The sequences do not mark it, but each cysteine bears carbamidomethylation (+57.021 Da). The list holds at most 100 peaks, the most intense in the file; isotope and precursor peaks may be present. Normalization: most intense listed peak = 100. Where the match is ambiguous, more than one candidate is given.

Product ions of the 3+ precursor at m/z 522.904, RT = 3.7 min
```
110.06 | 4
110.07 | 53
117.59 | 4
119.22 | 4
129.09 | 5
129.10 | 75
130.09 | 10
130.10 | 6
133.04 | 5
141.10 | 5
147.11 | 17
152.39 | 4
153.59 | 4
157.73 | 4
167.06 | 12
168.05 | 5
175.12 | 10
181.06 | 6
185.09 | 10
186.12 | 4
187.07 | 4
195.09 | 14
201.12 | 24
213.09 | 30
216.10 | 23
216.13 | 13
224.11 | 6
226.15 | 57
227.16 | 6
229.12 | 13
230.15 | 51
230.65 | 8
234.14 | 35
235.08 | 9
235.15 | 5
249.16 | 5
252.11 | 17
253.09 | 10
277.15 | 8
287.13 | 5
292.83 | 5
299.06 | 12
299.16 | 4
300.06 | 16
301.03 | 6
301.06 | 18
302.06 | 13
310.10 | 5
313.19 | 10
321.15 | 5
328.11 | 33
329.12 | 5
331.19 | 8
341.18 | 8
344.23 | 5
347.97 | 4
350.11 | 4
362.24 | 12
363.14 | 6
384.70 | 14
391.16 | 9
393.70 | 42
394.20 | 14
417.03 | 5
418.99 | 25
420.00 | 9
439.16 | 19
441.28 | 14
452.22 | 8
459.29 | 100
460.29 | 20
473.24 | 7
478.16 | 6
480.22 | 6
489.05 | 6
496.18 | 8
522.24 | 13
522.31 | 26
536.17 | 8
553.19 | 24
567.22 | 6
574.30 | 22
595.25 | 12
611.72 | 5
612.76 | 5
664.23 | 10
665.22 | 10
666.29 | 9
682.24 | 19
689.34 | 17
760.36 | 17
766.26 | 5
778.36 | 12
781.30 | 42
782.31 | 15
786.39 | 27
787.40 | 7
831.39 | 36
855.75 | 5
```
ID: VENHDADPDDPKSK [confident, 99%]
Monoisotopic mass: 1565.6958 Da
Bond coverage: 9 of 13
Taxon: Nitrospira moscoviensis
Measured neutral mass: 1565.690 Da
Matched peaks: Imm-H (110.07), y1-H2O (129.10), y1-NH3 (130.09), y1-H2O M+1 (130.10), y1 (147.11), internal DP-CO (185.09), internal DA (187.07), a2 (201.12), internal DP (213.09), y2-H2O (216.13), internal NH-CO (224.11), internal PK (226.15), internal PK M+1 (227.16), b2 (229.12), y4++ (230.15), y4++ M+1 (230.65), y2 (234.14), y2 M+1 (235.15), internal NH (252.11), internal HD (253.09), internal PKS (313.19), internal DPD (328.11), internal DPD M+1 (329.12), internal DPK (341.18), y3-H2O (344.23), y3 (362.24), y7-H2O++ (384.70), b7++ (391.16), y7++ (393.70), y7++ M+1 (394.20), internal HDAD (439.16), y4-H2O (441.28), a4 (452.22), y4 (459.29), y4 M+1 (460.29), b4 (480.22), internal ENHD (496.18), b5 (595.25), y6 (689.34), b7 (781.30), b7 M+1 (782.31), y7 (786.39), y7 M+1 (787.40)

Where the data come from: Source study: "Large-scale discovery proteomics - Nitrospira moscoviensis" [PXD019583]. This one is from Nitrospira moscoviensis. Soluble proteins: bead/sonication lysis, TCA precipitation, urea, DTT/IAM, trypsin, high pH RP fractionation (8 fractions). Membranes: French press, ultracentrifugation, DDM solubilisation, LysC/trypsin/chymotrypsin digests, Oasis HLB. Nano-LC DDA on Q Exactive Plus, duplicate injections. Experimental condition: run type: fraction series; strain: M-1; genome: NZ_CP011801.1; material: cells; medium: NOB mineral salts medium with nitrite; setting: membrane bioreactor, steady state; extract: soluble protein fraction, high pH reversed-phase fractionated; fraction: high pH fraction 8. Digestion: trypsin.